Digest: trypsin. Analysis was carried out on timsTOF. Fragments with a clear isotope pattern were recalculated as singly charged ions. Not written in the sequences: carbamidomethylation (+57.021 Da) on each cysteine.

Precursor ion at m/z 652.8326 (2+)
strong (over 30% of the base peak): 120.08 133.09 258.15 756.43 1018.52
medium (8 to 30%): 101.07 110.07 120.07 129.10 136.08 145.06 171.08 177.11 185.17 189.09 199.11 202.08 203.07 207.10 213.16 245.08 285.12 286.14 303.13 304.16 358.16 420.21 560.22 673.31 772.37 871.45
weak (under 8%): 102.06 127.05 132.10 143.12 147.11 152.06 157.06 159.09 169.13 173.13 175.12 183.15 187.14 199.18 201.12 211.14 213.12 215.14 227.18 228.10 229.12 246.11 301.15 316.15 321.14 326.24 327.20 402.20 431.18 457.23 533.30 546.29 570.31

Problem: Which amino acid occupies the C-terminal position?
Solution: T, threonine.

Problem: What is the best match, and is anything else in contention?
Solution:
  SDIDEIVLVGGST	99%

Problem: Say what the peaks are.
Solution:
  102.06 y1-H2O
  120.07 y1
  189.09 y2-H2O
  203.07 b2
  207.10 y2
  246.11 y3-H2O
  303.13 y4-H2O
  316.15 b3
  321.14 y4
  402.20 y5-H2O
  420.21 y5
  431.18 b4
  533.30 y6
  560.22 b5
  673.31 b6
  772.37 b7

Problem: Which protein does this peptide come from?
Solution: Endoplasmic reticulum chaperone BiP (Hspa5, P20029), residues 355 to 367.

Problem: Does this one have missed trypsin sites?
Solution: No.